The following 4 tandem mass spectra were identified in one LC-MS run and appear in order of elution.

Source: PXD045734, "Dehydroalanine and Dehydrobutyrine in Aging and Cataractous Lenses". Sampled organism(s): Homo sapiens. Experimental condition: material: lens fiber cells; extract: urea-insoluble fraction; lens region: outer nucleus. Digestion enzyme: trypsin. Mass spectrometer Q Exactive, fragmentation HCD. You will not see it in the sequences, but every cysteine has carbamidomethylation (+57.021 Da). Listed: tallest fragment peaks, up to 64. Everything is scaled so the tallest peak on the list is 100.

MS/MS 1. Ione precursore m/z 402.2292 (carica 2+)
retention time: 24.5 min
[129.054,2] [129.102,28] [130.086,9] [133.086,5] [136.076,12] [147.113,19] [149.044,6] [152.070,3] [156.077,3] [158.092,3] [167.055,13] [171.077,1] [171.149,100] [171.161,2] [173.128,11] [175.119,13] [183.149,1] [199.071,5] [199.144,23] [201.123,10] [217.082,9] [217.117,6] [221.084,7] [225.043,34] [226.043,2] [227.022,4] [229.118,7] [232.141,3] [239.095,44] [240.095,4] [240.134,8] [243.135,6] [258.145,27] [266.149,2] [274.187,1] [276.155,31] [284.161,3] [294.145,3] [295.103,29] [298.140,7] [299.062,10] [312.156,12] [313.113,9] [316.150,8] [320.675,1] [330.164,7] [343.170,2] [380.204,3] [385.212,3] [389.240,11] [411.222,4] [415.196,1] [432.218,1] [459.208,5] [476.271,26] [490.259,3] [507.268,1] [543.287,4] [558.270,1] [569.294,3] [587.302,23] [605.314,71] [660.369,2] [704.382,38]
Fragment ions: {"y1": 147.11, "y2": 276.16, "y3": 389.24, "y4": 476.27, "y5": 605.31, "y6": 704.38, "b2": 199.14, "y1-H2O": 129.10, "y1-NH3": 130.09, "y2-H2O": 258.15, "y5-H2O": 587.30, "a2": 171.15, "internal SI-CO": 173.13, "internal ES-H2O": 199.07, "internal SI": 201.12, "internal ES": 217.08, "internal VE": 229.12, "internal IE": 243.14, "internal VES-H2O": 298.14, "internal ESI-H2O": 312.16, "internal VES": 316.15, "internal ESI": 330.16, "internal ESIE": 459.21}
Hits: {"VVESIEK": "almost certain, 99%"}
Elemental formula: C35H62N8O13

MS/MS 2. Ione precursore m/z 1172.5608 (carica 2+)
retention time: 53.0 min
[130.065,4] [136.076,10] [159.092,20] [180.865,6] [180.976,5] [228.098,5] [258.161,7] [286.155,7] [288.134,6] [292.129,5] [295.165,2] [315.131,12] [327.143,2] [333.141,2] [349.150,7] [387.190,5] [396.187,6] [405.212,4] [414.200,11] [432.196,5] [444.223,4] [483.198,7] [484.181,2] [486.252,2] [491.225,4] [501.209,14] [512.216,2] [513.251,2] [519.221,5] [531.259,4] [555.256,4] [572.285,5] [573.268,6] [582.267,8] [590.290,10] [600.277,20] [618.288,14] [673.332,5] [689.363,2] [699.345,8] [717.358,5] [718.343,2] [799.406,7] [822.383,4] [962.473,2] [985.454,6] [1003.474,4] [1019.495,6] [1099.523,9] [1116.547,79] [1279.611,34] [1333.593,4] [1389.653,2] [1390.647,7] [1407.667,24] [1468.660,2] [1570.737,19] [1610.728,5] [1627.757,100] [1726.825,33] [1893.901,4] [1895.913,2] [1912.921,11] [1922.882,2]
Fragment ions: {"y2": 295.17, "y6": 799.41, "y7": 962.47, "y8": 1019.50, "y9": 1116.55, "y10": 1279.61, "y11": 1407.67, "y12": 1570.74, "y13": 1627.76, "y14": 1726.83, "b6": 618.29, "b7": 717.36, "y3-H2O": 405.21, "y9-NH3": 1099.52, "y11-NH3": 1390.65, "y13-NH3": 1610.73, "b5-H2O": 414.20, "b6-H2O": 600.28, "b7-H2O": 699.35, "a6": 590.29, "a7": 689.36, "internal WV-CO": 258.16, "internal WV": 286.16, "internal TW": 288.13, "internal YQ": 292.13, "internal SSGT": 333.14, "internal GYQ": 349.15, "internal GTWV": 444.22, "internal GYQY": 512.22, "imm(Y)": 136.08, "imm(W)": 159.09}
Hits: {"VSSGTWVGYQYPGYRGYQYL": "almost certain, 99%"}
Elemental formula: C111H150N26O31

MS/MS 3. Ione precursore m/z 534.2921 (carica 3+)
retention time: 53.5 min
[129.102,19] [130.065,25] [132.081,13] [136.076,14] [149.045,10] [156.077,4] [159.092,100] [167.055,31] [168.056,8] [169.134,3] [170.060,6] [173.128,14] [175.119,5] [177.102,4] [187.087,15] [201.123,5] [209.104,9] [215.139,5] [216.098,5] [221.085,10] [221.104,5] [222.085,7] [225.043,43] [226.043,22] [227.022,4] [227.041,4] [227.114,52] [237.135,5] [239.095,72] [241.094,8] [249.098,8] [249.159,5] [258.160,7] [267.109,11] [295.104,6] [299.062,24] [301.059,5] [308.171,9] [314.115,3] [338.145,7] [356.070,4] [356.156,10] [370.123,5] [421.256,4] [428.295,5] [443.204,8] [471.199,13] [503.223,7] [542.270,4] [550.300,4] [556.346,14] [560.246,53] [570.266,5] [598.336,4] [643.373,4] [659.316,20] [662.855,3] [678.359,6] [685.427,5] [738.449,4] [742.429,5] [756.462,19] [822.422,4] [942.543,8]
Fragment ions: {"y2": 227.11, "y3": 356.16, "y4": 503.22, "y5": 560.25, "y6": 659.32, "b2": 201.12, "b7": 685.43, "b8": 756.46, "b9": 942.54, "y2-H2O": 209.10, "y3-H2O": 338.15, "b8-H2O": 738.45, "a2": 173.13, "internal SGA": 216.10, "internal GFEH": 471.20, "imm(W)": 159.09}
Hits: {"SLKVLSGAWVGFEHA": "almost certain, 99%"}
Elemental formula: C75H113N19O20

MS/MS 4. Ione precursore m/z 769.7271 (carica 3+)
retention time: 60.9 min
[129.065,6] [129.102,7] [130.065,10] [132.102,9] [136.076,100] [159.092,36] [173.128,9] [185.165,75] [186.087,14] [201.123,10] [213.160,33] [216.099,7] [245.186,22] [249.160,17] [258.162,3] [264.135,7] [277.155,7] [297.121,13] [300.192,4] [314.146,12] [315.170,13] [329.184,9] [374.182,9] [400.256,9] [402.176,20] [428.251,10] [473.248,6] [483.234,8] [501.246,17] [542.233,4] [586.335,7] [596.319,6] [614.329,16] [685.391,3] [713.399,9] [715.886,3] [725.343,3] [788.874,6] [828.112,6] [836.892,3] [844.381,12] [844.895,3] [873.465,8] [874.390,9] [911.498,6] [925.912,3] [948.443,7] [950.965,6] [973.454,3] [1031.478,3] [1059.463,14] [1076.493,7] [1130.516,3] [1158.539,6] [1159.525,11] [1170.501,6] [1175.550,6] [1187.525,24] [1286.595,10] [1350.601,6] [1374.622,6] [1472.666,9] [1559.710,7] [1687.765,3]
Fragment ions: {"y1": 132.10, "y2": 245.19, "b2": 213.16, "b3": 300.19, "b5": 428.25, "b6": 614.33, "b7": 713.40, "y14-H2O^2": 788.87, "b6-H2O": 596.32, "a2": 185.17, "a5": 400.26, "a6": 586.34, "internal GA": 129.07, "internal LS-CO": 173.13, "internal QG": 186.09, "internal LS": 201.12, "internal SGA": 216.10, "internal YI-CO": 249.16, "internal YI": 277.16, "internal QGQ": 314.15, "internal LSGA": 329.18, "internal SGAW": 402.18, "imm(Y)": 136.08, "imm(W)": 159.09}
Hits: {"VLSGAWVGFEHAGFQGQQYIL": "highly likely, 90%"}
Elemental formula: C109H155N27O29